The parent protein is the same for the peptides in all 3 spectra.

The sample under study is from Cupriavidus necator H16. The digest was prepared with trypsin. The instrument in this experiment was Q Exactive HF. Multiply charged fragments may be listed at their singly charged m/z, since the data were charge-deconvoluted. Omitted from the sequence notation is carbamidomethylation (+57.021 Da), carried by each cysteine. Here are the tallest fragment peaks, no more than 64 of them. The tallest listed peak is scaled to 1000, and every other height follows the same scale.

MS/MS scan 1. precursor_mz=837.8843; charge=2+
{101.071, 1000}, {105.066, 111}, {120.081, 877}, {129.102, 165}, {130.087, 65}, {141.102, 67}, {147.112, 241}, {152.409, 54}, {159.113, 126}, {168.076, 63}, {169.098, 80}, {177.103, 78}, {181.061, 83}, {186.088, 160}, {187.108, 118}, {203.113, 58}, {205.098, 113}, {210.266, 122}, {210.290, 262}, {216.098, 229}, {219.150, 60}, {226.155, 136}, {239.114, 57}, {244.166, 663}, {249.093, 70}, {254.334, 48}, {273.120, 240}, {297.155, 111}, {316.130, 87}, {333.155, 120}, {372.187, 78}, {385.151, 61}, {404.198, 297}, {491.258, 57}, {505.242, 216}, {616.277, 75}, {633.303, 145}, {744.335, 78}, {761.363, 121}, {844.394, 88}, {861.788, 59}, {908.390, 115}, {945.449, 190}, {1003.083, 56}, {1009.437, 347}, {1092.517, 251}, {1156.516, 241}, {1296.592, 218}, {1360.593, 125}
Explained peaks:
y1	147.112
y2	244.166
y3	404.198
y4	505.242
y5	633.303
y6	761.363
y7	908.390
y8	1009.437
y9	1156.516
y11	1360.593
b2	187.108
b4	372.187
y1-H2O	129.102
y1-NH3	130.087
y2-H2O	226.155
y5-NH3	616.277
y6-NH3	744.335
y7-CH4SO	844.394
y8-CH4SO	945.449
y9-CH4SO	1092.517
b2-H2O	169.098
b3-H2O	297.155
a2	159.113
int GF-CO	177.103
int QG	186.088
int GF	205.098
int SQ	216.098
int SQG	273.120
int QGF	333.155
Q immonium	101.071
F immonium	120.081
Shortlist: {"VSQGFFTM(+15.99)QQTCPK": 0.99}

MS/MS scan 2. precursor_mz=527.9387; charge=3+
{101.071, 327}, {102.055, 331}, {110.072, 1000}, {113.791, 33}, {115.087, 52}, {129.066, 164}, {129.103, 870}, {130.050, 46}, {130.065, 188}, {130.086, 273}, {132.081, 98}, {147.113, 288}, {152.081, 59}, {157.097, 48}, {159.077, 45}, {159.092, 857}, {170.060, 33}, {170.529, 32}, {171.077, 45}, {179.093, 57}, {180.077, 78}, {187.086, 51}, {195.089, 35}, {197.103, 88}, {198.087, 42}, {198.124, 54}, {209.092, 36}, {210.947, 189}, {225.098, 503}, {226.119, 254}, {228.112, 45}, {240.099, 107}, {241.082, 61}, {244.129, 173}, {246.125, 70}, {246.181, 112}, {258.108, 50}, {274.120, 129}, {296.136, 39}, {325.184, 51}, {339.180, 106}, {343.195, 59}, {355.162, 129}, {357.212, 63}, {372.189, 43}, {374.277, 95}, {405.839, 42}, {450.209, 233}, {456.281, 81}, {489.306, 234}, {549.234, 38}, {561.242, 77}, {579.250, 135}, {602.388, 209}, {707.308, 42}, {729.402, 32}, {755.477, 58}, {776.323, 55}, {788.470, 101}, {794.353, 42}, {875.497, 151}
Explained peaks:
y1	147.113
y2	246.181
y3	374.277
y4	489.306
y5	602.388
y6	788.470
y7	875.497
b2	225.098
b4	450.209
b5	579.250
b6	707.308
y1-H2O	129.103
y1-NH3	130.086
b5-H2O	561.242
a2	197.103
int PQ-CO	198.124
int PQ	226.119
int QE-H2O	240.099
int DK	244.129
int SW-CO	246.125
int QE	258.108
int SW	274.120
int DKV	343.195
int PQE	355.162
int LDK	357.212
int LDKV	456.281
Q immonium	101.071
E immonium	102.055
H immonium	110.072
W immonium	159.092
Shortlist: {"HSPQEQSWLDKVK": 0.99}

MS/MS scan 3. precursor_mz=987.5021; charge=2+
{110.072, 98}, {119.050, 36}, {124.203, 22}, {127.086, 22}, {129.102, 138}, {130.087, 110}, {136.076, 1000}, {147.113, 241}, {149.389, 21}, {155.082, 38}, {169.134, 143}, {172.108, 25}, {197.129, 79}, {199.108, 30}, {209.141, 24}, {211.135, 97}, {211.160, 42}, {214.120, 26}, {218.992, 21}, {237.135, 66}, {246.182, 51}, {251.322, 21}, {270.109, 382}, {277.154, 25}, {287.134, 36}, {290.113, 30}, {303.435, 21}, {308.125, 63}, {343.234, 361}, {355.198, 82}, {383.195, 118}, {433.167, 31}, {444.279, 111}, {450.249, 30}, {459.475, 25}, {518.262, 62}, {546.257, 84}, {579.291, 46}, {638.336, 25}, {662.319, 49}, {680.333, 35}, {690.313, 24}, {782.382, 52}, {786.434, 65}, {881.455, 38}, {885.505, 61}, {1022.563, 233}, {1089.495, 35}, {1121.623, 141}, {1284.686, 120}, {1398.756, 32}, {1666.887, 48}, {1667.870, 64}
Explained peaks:
y1	147.113
y2	246.182
y3	343.234
y4	444.279
y7	786.434
y8	885.505
y9	1022.563
y10	1121.623
y11	1284.686
y15	1666.887
b3	308.125
b7	690.313
b10	1089.495
y1-H2O	129.102
y1-NH3	130.087
b3-H2O	290.113
a7	662.319
int PG-CO	127.086
int PG	155.082
int PV-CO	169.134
int PV	197.129
int TP	199.108
int VH-CO	209.141
int VN	214.120
int VH	237.135
int PGD	270.109
int LY	277.154
int PGDL	383.195
int VHVN	450.249
int PGDLY	546.257
H immonium	110.072
Y immonium	136.076
Shortlist: {"SGYPGDLYVHVNVETPVK": 0.99}

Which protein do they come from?
Chaperone protein DnaJ (dnaJ, Q0K758).

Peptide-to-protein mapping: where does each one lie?
VSQGFFTMQQTCPK (182-195), SGYPGDLYVHVNVETPVK (325-342), HSPQEQSWLDKVK (365-377).

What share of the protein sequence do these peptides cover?
The coverage comes to 45 of 381 residues, or 12%.